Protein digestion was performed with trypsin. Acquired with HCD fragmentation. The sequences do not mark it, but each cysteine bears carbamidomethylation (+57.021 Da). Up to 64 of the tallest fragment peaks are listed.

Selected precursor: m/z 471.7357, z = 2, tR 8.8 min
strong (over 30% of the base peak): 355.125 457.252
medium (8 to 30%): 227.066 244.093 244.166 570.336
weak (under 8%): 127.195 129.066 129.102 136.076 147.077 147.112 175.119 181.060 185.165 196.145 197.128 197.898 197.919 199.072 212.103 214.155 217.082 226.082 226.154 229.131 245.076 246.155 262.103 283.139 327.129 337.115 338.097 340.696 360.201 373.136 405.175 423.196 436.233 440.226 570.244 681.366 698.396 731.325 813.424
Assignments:
175.12: y_1
246.16: y_2
360.20: y_3
457.25: y_4
229.13: y_4++
570.34: y_5
698.40: y_6
813.42: y_7
245.08: b_2
373.14: b_3
440.23: y_4-NH3
681.37: y_6-NH3
227.07: b_2-H2O
355.13: b_3-H2O
217.08: a_2
212.10: int. PN
244.09: int. DQ
283.14: int. PNA
Proposed peptides:
* EDQLPNAR: firm
Mass error: +0.2 ppm | Intensity explained: 72% | Cleavages seen: 7 of 7 | Order taken from the database: none